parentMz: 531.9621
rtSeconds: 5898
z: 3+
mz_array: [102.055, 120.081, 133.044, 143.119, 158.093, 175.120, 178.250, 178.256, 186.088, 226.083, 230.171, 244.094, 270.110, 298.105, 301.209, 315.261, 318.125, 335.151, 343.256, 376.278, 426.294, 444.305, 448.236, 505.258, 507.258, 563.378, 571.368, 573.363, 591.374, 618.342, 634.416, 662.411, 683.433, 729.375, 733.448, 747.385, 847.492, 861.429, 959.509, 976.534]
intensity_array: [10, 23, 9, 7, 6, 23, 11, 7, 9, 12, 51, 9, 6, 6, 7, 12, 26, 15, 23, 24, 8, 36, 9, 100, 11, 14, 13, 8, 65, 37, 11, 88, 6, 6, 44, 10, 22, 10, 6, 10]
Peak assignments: y1 +R = 175.12; y2 +C[Carbamidomethyl] = 335.15; y3 +I = 448.24; y4 +G = 505.26; y5 +L = 618.34; y6 +E = 747.39; y7 +N = 861.43; b1 +[TMT6plex]-I = 343.26; b2 +T = 444.31; b3 +F = 591.37; b4 +A = 662.41; b5 +A = 733.45; b6 +N = 847.49; b7 +E = 976.53; y1-NH3 = 158.09; y2-NH3 = 318.13; y6-H2O = 729.38; b2-H2O = 426.29; b3-H2O = 573.36; b7-NH3 = 959.51; a1 = 315.26; a3 = 563.38; a4 = 634.42; int AN = 186.09; int NE-H2O = 226.08; int NE = 244.09; imm. E = 102.06; imm. F = 120.08; imm. C(cam) = 133.04; whole tag = 230.17
Suggested sequence: [TMT6plex]-ITFAANELGIC[Carbamidomethyl]R, probability 99%
Modifications: a TMT 6/10/11-plex tag on the N-terminus and carbamidomethylation on C11
Precursor mass error: +6.1 ppm
Bonds covered: 11 of 11
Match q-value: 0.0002
Protein: Putative RNA methylase (Dhaf_3242, B8G1K8)
Position in protein: 37-48
Species: Desulfitobacterium hafniense
Observed mass: 1592.864 Da

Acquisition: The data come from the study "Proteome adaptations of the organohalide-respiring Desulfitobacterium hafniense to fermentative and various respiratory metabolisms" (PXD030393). The specimen is from Desulfitobacterium hafniense DCB-2. Sample details: strain: DCB-2; material: cells; extract: OFF-Gel peptide fraction; fraction: 07. The peptides come from proteins digested with trypsin. Instrument: Orbitrap Fusion Lumos (fragmentation by HCD).